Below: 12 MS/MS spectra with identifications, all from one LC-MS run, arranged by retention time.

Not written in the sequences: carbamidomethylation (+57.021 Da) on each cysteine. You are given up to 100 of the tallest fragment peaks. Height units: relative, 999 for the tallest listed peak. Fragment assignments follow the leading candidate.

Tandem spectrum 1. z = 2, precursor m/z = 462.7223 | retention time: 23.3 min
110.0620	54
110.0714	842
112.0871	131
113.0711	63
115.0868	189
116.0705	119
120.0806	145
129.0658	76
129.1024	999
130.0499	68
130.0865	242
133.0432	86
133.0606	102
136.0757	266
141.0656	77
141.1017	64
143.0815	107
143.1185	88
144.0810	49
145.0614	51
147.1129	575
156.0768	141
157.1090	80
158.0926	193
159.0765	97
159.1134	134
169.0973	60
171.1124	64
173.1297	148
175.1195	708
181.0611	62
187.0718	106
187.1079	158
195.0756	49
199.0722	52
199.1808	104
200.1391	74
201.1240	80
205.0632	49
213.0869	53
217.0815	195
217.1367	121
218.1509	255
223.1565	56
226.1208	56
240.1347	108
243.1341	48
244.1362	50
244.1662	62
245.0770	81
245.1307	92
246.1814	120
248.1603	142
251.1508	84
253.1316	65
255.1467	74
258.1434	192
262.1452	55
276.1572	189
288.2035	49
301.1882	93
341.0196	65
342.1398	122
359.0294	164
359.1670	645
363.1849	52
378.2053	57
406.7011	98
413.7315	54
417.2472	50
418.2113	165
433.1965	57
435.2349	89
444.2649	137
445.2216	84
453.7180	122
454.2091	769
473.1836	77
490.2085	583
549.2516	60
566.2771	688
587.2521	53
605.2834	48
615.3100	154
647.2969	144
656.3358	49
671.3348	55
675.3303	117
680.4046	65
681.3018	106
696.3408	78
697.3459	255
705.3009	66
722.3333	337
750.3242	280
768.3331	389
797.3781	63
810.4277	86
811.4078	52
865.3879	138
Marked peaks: 112.0871: imm(R-NH3); 136.0757: imm(Y); 157.1090: y1-H2O; 158.0926: y1-NH3; 175.1195: y1; 342.1398: b3-NH3; 359.1670: b3; 418.2113: y3-NH3; 435.2349: y3; 453.7180: precursor-H2O^2+; 454.2091: precursor-NH3^2+; 473.1836: b4-NH3; 490.2085: b4; 549.2516: y4-NH3; 566.2771: y4; 681.3018: y5; 722.3333: a6; 750.3242: b6; 768.3331: y6
Putative IDs:
#1 RSDMPYR, probability 0.99
Bonds covered: 5 of 6
Protein's organism: Danio rerio
Observed mass: 923.430 Da

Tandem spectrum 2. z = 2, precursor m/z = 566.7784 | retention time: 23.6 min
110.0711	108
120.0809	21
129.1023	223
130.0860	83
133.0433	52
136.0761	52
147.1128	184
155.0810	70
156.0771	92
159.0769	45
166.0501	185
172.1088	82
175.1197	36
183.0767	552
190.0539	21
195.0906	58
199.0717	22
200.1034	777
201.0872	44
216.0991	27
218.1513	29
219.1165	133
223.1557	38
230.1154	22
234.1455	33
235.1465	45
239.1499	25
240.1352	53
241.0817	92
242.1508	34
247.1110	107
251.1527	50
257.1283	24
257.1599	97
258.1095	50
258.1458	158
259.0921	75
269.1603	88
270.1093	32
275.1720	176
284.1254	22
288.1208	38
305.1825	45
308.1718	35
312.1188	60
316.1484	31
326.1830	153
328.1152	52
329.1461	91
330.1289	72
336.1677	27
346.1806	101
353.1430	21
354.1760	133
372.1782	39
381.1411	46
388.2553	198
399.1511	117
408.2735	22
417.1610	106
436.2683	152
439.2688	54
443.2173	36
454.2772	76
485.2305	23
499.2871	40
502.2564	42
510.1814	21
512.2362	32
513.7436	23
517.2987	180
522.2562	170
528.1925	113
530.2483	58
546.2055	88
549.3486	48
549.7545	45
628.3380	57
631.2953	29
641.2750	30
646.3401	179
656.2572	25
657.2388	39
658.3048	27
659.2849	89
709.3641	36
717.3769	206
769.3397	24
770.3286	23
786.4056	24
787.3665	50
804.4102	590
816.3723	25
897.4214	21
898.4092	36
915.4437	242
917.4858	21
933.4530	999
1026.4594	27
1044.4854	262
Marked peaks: 129.1023: y1-H2O; 130.0860: y1-NH3; 147.1128: y1; 159.0769: int. SA; 172.1088: a2; 183.0767: b2-NH3; 200.1034: b2; 201.0872: int. AE; 230.1154: int. QE-CO; 241.0817: int. EE-H2O; 242.1508: int. LQ; 257.1599: y2-H2O; 258.1095: int. QE; 258.1458: y2-NH3; 259.0921: int. EE; 270.1093: int. ESA-H2O; 275.1720: y2; 288.1208: int. ESA; 312.1188: b3-NH3; 329.1461: b3; 330.1289: int. AEE; 372.1782: int. EEL; 388.2553: y3; 399.1511: b4-NH3; 417.1610: int. ESAE; 443.2173: int. AEEL; 499.2871: y4-H2O; 517.2987: y4; 522.2562: y9-H2O^2+; 646.3401: y5; 717.3769: y6; 786.4056: y7-H2O; 804.4102: y7; 915.4437: y8-H2O; 933.4530: y8; 1044.4854: y9-NH3
Putative IDs:
#1 AQESAEELQK, probability 0.99
Bonds covered: 8 of 9
Protein's organism: Danio rerio
Observed mass: 1131.542 Da

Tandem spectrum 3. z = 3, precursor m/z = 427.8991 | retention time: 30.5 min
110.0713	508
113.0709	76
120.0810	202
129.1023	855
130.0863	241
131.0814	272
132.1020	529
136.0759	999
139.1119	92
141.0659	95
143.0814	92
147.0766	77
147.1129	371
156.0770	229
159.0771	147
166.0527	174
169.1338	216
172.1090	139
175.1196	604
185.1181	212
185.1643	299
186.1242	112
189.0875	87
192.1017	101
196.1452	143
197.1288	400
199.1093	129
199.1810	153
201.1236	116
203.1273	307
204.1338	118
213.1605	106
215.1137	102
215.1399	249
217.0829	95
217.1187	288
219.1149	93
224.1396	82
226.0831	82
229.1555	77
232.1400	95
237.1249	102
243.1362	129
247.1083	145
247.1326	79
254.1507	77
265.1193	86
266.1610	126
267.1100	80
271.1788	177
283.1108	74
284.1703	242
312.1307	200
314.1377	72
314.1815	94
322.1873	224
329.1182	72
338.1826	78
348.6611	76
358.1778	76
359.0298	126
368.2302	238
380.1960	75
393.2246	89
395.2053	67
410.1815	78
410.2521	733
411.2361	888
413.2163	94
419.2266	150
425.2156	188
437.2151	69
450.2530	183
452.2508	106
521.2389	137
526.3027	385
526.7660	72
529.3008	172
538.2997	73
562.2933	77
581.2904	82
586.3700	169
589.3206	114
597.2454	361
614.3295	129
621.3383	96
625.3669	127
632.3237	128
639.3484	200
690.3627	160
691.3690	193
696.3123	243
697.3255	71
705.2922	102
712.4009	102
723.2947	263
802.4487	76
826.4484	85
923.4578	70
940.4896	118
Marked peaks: 110.0713: imm(H); 129.1023: y1-H2O; 130.0863: y1-NH3; 147.1129: y1; 185.1643: a2; 213.1605: b2; 266.1610: y2-H2O; 284.1703: y2; 395.2053: y3-H2O; 413.2163: y3; 526.3027: y4; 625.3669: y5; 712.4009: y6; 826.4484: y7; 923.4578: y8-NH3; 940.4896: y8
Putative IDs:
#1 VLENNSVLEHK, probability 0.99
Bonds covered: 9 of 10
Protein's organism: Danio rerio
Observed mass: 1280.675 Da

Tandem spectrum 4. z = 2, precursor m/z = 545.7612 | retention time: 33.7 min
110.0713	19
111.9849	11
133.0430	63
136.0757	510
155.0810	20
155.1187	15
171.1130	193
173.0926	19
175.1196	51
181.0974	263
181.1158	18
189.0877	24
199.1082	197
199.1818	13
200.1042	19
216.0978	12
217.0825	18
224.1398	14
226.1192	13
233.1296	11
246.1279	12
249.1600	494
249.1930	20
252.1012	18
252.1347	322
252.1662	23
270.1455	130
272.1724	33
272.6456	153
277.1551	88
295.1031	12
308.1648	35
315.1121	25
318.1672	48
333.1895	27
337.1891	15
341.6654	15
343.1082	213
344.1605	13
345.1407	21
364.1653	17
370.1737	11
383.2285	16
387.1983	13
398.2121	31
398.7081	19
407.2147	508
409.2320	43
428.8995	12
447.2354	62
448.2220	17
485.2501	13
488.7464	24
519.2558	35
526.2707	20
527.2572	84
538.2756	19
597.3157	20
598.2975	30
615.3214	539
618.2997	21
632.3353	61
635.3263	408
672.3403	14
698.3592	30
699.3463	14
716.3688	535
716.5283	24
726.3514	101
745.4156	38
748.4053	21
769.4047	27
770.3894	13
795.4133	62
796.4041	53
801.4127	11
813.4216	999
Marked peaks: 110.0713: imm(H); 133.0430: imm(C(cam)); 155.0810: a2; 175.1196: y1; 272.1724: y2; 315.1121: a3; 318.1672: y5^2+; 343.1082: b3; 409.2320: y3; 538.2756: y4; 618.2997: y5-NH3; 635.3263: y5; 748.4053: y6
Putative IDs:
#1 (pyro)-QACIPEHPR, probability 0.90
Bonds covered: 6 of 8
Protein's organism: Danio rerio
Observed mass: 1089.508 Da

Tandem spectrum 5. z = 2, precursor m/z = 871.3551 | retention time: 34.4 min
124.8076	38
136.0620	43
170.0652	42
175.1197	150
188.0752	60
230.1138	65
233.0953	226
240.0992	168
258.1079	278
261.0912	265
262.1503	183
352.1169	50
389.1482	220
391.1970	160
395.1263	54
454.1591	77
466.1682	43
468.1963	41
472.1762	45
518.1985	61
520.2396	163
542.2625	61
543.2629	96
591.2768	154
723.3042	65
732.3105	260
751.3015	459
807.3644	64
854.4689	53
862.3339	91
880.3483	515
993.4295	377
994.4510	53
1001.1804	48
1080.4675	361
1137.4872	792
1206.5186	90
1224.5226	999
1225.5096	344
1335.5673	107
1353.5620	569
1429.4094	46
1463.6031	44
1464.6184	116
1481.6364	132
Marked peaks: 175.1197: y1; 230.1138: int. EQ-CO; 233.0953: a2; 240.0992: int. EQ-H2O; 258.1079: int. EQ; 261.0912: b2; 262.1503: y2; 389.1482: b3; 391.1970: y3; 518.1985: b4; 520.2396: y4; 591.2768: y5; 732.3105: y13-H2O^2+; 751.3015: y6; 880.3483: y7; 993.4295: y8; 1080.4675: y9; 1137.4872: y10; 1206.5186: y11-H2O; 1224.5226: y11; 1335.5673: y12-H2O; 1353.5620: y12; 1463.6031: y13-H2O; 1464.6184: y13-NH3; 1481.6364: y13
Putative IDs:
#1 MEQESGSLECAEESR, probability 0.99
Bonds covered: 13 of 14
Protein's organism: Danio rerio
Observed mass: 1740.696 Da

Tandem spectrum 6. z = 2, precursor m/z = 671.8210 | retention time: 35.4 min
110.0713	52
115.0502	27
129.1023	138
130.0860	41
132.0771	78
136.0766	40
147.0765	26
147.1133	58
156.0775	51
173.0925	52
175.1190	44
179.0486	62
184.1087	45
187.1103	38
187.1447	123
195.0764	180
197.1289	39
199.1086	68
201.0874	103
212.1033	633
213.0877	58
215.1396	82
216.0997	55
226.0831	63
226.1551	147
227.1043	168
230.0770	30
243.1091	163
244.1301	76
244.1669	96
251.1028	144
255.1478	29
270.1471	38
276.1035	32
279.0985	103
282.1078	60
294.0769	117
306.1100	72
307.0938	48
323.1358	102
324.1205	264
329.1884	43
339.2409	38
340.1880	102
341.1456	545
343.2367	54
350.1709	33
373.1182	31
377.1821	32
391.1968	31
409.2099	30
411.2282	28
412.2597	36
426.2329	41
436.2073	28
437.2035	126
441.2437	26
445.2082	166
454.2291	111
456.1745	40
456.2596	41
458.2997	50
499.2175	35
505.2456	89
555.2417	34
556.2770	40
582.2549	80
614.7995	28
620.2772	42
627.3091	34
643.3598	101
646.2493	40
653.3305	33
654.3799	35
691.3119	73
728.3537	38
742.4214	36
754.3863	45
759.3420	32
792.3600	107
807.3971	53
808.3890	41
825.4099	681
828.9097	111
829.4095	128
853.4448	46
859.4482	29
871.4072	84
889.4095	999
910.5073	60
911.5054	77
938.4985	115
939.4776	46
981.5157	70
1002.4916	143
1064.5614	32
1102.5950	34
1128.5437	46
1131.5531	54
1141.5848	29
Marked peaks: 129.1023: y1-H2O; 130.0860: y1-NH3; 147.1133: y1; 173.0925: int. TA; 184.1087: a2; 195.0764: b2-NH3; 199.1086: int. PT; 212.1033: b2; 226.1551: y2-H2O; 227.1043: int. PE; 230.0770: int. DN; 244.1669: y2; 270.1471: int. PTA; 323.1358: b3-H2O; 324.1205: b3-NH3; 340.1880: int. PEL; 341.1456: b3; 391.1968: y3; 426.2329: a4; 436.2073: y8-H2O^2+; 437.2035: b4-NH3; 441.2437: y4-CH4SO; 445.2082: y8^2+; 454.2291: b4; 499.2175: int. PTADN; 505.2456: y4; 556.2770: y5-CH4SO; 614.7995: y11^2+; 620.2772: y5; 627.3091: y6-CH4SO; 646.2493: int. PTADNM(ox); 691.3119: y6; 792.3600: y7; 825.4099: y8-CH4SO; 871.4072: y8-H2O; 889.4095: y8; 938.4985: y9-CH4SO; 1002.4916: y9; 1131.5531: y10
Putative IDs:
#1 NPELPTADNM(ox)PK, probability 0.99
Bonds covered: 11 of 11
Protein's organism: Danio rerio
Observed mass: 1341.627 Da

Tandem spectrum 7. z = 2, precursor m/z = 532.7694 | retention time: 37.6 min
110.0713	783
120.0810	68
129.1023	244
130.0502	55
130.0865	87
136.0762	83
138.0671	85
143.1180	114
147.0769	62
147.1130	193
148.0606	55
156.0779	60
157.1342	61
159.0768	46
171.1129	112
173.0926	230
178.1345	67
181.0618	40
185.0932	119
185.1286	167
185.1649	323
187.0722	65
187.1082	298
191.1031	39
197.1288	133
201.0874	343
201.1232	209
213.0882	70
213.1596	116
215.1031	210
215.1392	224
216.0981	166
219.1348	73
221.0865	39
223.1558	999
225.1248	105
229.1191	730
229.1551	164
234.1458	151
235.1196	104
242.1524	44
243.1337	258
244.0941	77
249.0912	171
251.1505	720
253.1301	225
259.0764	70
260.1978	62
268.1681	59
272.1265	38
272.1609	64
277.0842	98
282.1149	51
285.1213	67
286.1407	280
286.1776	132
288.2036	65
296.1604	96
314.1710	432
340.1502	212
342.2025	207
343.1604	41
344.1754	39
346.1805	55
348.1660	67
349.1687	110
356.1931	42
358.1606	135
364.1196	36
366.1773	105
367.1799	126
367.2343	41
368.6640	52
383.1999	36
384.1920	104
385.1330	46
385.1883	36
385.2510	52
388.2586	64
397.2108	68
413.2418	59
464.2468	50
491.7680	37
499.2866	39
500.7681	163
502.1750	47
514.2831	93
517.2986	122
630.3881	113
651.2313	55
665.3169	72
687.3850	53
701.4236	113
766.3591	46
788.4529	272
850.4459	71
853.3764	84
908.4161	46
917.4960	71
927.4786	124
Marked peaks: 129.1023: y1-H2O; 130.0865: y1-NH3; 147.1130: y1; 213.0882: b2-CH4SO; 249.0912: a2; 259.0764: b2-H2O; 260.1978: y2; 277.0842: b2; 342.2025: y6-H2O^2+; 364.1196: b3; 388.2586: y3; 499.2866: y4-H2O; 500.7681: precursor-CH4SO^2+; 517.2986: y4; 630.3881: y5; 701.4236: y6; 788.4529: y7; 917.4960: y8
Putative IDs:
#1 M(ox)ESALEQIK, probability 0.90
Bonds covered: 8 of 8
Protein's organism: Danio rerio
Observed mass: 1063.524 Da

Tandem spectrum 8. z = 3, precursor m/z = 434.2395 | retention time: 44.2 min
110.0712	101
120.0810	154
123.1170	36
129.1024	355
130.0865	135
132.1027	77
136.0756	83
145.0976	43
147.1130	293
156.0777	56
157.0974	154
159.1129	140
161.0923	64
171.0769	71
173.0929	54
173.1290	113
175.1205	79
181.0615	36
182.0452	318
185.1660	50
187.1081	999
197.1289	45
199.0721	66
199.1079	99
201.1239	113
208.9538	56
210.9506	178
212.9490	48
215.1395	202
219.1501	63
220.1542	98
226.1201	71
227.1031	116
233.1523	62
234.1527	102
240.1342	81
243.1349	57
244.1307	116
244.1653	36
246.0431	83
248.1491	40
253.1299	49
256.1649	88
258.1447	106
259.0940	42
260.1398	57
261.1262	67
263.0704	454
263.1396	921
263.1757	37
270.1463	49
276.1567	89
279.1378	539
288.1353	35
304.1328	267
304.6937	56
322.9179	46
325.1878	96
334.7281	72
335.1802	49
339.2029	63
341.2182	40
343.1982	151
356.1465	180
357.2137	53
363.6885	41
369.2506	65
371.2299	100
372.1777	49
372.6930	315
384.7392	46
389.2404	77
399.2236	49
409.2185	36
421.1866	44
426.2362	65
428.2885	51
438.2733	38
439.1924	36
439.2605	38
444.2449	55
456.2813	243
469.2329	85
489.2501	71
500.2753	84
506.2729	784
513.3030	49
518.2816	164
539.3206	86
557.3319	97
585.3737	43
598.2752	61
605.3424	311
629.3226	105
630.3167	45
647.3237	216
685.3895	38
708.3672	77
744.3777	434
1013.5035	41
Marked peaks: 129.1024: y1-H2O; 130.0865: y1-NH3; 147.1130: y1; 226.1201: b2-H2O; 227.1031: b2-NH3; 244.1307: b2; 258.1447: y2-H2O; 276.1567: y2; 325.1878: b3-H2O; 343.1982: b3; 356.1465: int. PEE; 363.6885: y6-H2O^2+; 371.2299: y3-H2O; 372.1777: int. EEL; 372.6930: y6^2+; 389.2404: y3; 428.2885: a4; 438.2733: b4-H2O; 439.2605: b4-NH3; 456.2813: b4; 469.2329: int. PEEL; 500.2753: y4-H2O; 518.2816: y4; 539.3206: b5-H2O; 557.3319: b5; 598.2752: int. PEELE; 629.3226: y5-H2O; 647.3237: y5; 744.3777: y6
Putative IDs:
#1 DKVLTPEELEK, probability 0.99
Bonds covered: 9 of 10
Protein's organism: Danio rerio
Observed mass: 1299.697 Da

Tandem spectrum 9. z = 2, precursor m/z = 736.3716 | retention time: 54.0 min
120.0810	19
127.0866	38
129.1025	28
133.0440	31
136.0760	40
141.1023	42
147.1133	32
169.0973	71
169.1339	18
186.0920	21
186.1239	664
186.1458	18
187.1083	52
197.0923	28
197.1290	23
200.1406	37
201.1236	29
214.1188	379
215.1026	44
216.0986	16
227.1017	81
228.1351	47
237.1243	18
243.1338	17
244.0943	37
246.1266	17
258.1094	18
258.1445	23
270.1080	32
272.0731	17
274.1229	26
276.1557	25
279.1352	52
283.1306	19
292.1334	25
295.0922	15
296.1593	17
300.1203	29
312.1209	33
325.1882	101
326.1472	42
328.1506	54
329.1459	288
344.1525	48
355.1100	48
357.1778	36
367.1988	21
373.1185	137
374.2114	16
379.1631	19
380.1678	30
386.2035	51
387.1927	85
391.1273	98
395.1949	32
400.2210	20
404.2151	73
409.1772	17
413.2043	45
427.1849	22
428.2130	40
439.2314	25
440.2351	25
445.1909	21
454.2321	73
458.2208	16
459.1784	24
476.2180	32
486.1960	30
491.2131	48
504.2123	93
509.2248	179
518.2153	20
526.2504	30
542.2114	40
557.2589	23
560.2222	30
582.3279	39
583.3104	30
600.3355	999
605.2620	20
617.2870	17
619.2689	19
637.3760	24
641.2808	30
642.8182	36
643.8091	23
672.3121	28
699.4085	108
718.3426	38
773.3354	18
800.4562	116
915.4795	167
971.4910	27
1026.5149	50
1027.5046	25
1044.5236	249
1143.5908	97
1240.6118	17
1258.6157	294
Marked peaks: 129.1025: y1-H2O; 147.1133: y1; 169.1339: int. VP-CO; 186.1239: a2; 187.1083: int. VD-CO; 197.0923: b2-NH3; 197.1290: int. VP; 200.1406: int. VQ-CO; 201.1236: int. TV; 214.1188: b2; 215.1026: int. VD; 228.1351: int. VQ; 258.1094: int. QE; 258.1445: y2-H2O; 276.1557: y2; 312.1209: b3-NH3; 325.1882: int. PVQ; 329.1459: b3; 357.1778: int. VQE; 386.2035: y3-H2O; 400.2210: a4; 404.2151: y3; 413.2043: int. DTVP; 428.2130: b4; 445.1909: int. VEDT; 454.2321: int. PVQE; 557.2589: b5; 582.3279: y5-H2O; 583.3104: y5-NH3; 600.3355: y5; 699.4085: y6; 773.3354: b7; 800.4562: y7; 915.4795: y8; 1026.5149: y9-H2O; 1027.5046: y9-NH3; 1044.5236: y9; 1143.5908: y10; 1240.6118: y11-H2O; 1258.6157: y11
Putative IDs:
#1 NVDVEDTVPVQEK, probability 0.99
Bonds covered: 10 of 12
Protein's organism: Danio rerio
Observed mass: 1470.729 Da

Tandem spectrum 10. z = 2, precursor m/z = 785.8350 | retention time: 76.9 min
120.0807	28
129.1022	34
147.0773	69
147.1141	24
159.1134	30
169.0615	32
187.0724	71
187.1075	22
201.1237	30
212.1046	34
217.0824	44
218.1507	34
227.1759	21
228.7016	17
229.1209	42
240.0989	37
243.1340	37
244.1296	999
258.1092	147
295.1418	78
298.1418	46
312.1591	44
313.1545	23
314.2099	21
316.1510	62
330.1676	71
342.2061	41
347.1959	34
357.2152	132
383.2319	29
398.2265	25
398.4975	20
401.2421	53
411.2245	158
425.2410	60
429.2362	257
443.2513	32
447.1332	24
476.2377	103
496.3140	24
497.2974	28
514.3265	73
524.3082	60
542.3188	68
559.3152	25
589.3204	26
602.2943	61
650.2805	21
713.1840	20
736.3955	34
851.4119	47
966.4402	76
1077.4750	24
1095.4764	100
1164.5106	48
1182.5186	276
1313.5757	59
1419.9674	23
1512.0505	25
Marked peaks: 120.0807: imm(F); 129.1022: y1-H2O; 147.1141: y1; 169.0615: b2-H2O; 187.0724: b2; 201.1237: y2-NH3; 218.1507: y2; 240.0989: b3-H2O; 258.1092: b3; 330.1676: y3-NH3; 347.1959: y3; 476.2377: y4; 589.3204: y5; 736.3955: y6; 851.4119: y7; 966.4402: y8; 1077.4750: y9-H2O; 1095.4764: y9; 1164.5106: y10-H2O; 1182.5186: y10; 1313.5757: y11
Putative IDs:
#1 EGAMSEDDFIEEAK, probability 0.99
Bonds covered: 12 of 13
Protein's organism: Danio rerio
Observed mass: 1569.655 Da

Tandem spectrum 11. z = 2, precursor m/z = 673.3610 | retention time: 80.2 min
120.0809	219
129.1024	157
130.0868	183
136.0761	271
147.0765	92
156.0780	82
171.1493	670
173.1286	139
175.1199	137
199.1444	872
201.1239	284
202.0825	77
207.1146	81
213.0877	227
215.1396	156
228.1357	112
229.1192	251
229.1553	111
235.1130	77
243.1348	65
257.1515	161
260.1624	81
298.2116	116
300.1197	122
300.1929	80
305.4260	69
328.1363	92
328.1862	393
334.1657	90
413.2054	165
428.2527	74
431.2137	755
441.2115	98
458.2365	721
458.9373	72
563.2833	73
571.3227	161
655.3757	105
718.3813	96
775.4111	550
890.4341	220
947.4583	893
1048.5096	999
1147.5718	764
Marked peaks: 120.0809: imm(F); 171.1493: a2; 173.1286: int. VT-CO; 175.1199: y1; 199.1444: b2; 201.1239: int. VT; 298.2116: b3; 300.1929: int. VVT; 441.2115: y4-NH3; 458.2365: y4; 571.3227: y5; 718.3813: y6; 775.4111: b8; 890.4341: y8; 947.4583: y9; 1048.5096: y10; 1147.5718: y11
Putative IDs:
#1 VVVTGDGFIPGER, probability 0.99
Bonds covered: 8 of 12
Protein's organism: Danio rerio
Observed mass: 1344.707 Da

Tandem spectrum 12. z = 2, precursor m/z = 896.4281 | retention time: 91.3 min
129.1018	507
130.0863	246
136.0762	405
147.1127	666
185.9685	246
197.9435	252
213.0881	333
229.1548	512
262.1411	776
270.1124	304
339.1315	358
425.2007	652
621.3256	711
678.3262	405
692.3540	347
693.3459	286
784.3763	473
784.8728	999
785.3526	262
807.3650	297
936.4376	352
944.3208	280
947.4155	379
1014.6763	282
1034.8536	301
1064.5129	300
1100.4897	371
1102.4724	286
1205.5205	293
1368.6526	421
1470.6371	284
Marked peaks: 129.1018: y1-H2O; 130.0863: y1-NH3; 136.0762: imm(Y); 147.1127: y1; 213.0881: int. PD; 262.1411: y2; 425.2007: y3; 621.3256: y5; 678.3262: y12^2+; 692.3540: y6; 784.3763: y14^2+; 936.4376: y8; 1064.5129: y9; 1100.4897: b10
Putative IDs:
#1 (pyro)-QLPDGSFKEDAPVYDK, probability 0.99
Bonds covered: 9 of 15
Protein's organism: Danio rerio
Observed mass: 1790.842 Da

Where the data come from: Origin (species): Danio rerio. Zebrafish carrying CRISPR knockout alleles of naa80, the actin N-terminal acetyltransferase, were used to test whether Naa80 acetylates actins in vivo. Skeletal muscle, heart and gut from wild-type, heterozygous and homozygous (two allele) adult fish were analysed by shotgun proteomics to read actin N-terminal acetylation status. Tissue lysis in NP-40 buffer, reduction/alkylation, protein aggregation capture on magnetic beads, trypsin/LysC digestion, C18 desalting; nanoLC 50 cm C18, 195 min gradient, Orbitrap Exploris 480 DDA Top15 HCD. Protein cleavage by trypsin. Fragmentation by HCD; spectra measured on Orbitrap Exploris 480.